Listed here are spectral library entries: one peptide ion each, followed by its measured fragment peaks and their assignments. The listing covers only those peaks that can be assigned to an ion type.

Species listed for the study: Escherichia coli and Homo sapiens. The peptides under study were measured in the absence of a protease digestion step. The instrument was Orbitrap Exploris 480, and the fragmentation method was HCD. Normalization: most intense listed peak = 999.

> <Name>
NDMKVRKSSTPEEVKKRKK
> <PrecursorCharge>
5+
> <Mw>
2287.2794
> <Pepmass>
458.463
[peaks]
129.102 / 814 "y1-H2O"
147.113 / 76 "y1"
202.084 / 71 "a2"
230.077 / 115 "b2"
275.209 / 47 "y2"
356.147 / 80 "int. PEE"
381.240 / 490 "y9+++"
393.787 / 195 "y6++"
431.306 / 52 "y3"
449.304 / 228 "y7-H2O++"
454.865 / 58 "prec-H2O^5"
455.059 / 185 "prec-NH3^5"
455.258 / 195 "prec-NH3^5 isotope"
455.459 / 90 "prec-NH3^5 2nd isotope"
455.662 / 84 "prec-NH3^5 3rd isotope"
513.824 / 236 "y8-H2O++"
522.833 / 345 "y8++"
559.407 / 131 "y4"
562.353 / 114 "y9-H2O++"
565.299 / 82 "b10-H2O++"
565.792 / 107 "b10-NH3++"
571.356 / 999 "y9++"
574.298 / 207 "b10++"
600.698 / 87 "y15+++"
643.400 / 89 "y16+++"
643.730 / 121 "y16+++ isotope"
687.502 / 90 "y5"
Estimated confidence: 99%

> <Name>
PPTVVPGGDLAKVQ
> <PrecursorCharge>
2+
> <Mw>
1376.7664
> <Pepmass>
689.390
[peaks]
130.050 / 70 "y1-NH3"
147.077 / 250 "y1"
167.118 / 47 "a2"
169.134 / 35 "int. VP-CO"
173.129 / 45 "int. TV-CO"
181.096 / 36 "int. PT-H2O"
195.113 / 90 "b2"
197.128 / 45 "int. VP"
199.108 / 73 "int. PT"
200.139 / 273 "int. AK"
201.123 / 58 "int. TV"
228.170 / 37 "int. KV"
229.118 / 38 "y2-NH3"
246.145 / 312 "y2"
280.166 / 91 "int. PTV-H2O"
296.161 / 125 "b3"
298.176 / 165 "int. PTV"
327.129 / 101 "int. PGGD"
367.234 / 109 "a4"
374.240 / 245 "y3"
377.218 / 62 "b4-H2O"
395.229 / 448 "b4"
397.245 / 120 "int. PTVV"
412.292 / 38 "int. LAKV"
440.215 / 76 "int. PGGDL"
442.747 / 43 "y9++"
445.278 / 66 "y4"
466.303 / 252 "a5"
476.290 / 44 "b5-H2O"
494.298 / 923 "b5"
511.251 / 145 "int. PGGDLA"
558.365 / 68 "y5"
607.351 / 169 "b13-H2O++"
616.357 / 497 "b13++"
640.866 / 49 "y13++"
641.366 / 61 "y13++ isotope"
680.382 / 73 "prec-H2O++"
680.881 / 85 "prec-NH3++"
787.430 / 48 "y8"
802.413 / 43 "b9-H2O"
820.420 / 487 "b9"
866.476 / 41 "y9-H2O"
867.465 / 59 "y9-NH3"
884.484 / 951 "y9"
915.494 / 47 "b10-H2O"
933.505 / 344 "b10"
976.547 / 132 "a11"
983.551 / 139 "y10"
986.533 / 107 "b11-H2O"
1004.542 / 999 "b11"
1082.621 / 48 "y11"
1132.636 / 258 "b12"
1183.668 / 70 "y12"
1280.726 / 62 "y13"
Estimated confidence: 99%

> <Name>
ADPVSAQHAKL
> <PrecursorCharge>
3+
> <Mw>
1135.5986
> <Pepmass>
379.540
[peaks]
110.071 / 999 "imm. H"
132.102 / 121 "y1"
159.076 / 702 "a2"
187.071 / 480 "b2"
242.187 / 56 "y2-H2O"
260.197 / 114 "y2"
284.162 / 47 "int. PVS"
317.519 / 398 "y9+++"
331.233 / 60 "y3"
334.200 / 55 "y6++"
337.199 / 53 "int. HAK"
355.199 / 68 "int. PVSA"
377.714 / 234 "y7++"
424.196 / 93 "int. SAQH"
427.249 / 151 "y8++"
468.298 / 158 "y4"
475.777 / 147 "y9++"
483.259 / 42 "int. PVSAQ"
579.322 / 50 "y5-NH3"
620.317 / 50 "int. PVSAQH"
667.385 / 128 "y6"
736.415 / 42 "y7-H2O"
754.421 / 715 "y7"
853.489 / 186 "y8"
Estimated confidence: 99%

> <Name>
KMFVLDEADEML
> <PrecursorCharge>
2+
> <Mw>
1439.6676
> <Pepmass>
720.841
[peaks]
120.081 / 999 "imm. F"
132.102 / 257 "y1"
263.145 / 227 "y2"
316.115 / 78 "int. DEA"
506.279 / 130 "b4"
619.365 / 169 "b5"
734.392 / 152 "b6"
863.441 / 202 "b7"
934.476 / 175 "b8"
1031.498 / 85 "b9-H2O"
1049.497 / 418 "b9"
1178.542 / 548 "b10"
Estimated confidence: 99%